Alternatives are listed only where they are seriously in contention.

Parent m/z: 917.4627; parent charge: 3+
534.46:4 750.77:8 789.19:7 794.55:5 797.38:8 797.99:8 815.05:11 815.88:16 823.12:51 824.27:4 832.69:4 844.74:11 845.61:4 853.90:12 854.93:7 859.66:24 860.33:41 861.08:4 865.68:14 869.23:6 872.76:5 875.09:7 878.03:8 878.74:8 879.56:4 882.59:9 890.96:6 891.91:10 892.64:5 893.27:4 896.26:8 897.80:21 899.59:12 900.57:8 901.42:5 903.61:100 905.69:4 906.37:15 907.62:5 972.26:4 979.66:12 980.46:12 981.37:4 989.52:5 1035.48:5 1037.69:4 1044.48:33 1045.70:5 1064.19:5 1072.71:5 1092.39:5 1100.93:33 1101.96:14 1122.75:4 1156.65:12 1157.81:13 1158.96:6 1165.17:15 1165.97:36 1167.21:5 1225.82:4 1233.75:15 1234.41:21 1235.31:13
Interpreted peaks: y7 844.74, y10 1157.81, y13++ 750.77, y14++ 815.05, y17++ 979.66, y19++ 1100.93, y20++ 1165.17, y21+++ 823.12, y22+++ 865.68, b9 1122.75, b22+++ or y22-H2O+++ 859.66, y18++ or y9 1044.48, y21++ or b10-H2O 1233.75, y7 iso1 845.61, y10 iso1 1158.96
Putative peptide: [+43.0058]-IQHELEEAEERADIAESQVNKLR - 20%; else [+43.0058]-LQHELEEAEERADIAESQVNKLR - 20%; else another sequence or form - 60%
Neutral mass: 2749.366 Da

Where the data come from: The sample was sourced from Mus musculus. Recorded for this sample: strain: C57BL/6J; material: soleus muscle; treatment: hindlimb unloading. The proteins had been digested by trypsin. The mass spectrometer was LTQ Orbitrap Elite. Fragment m/z values are accurate only to about 0.5.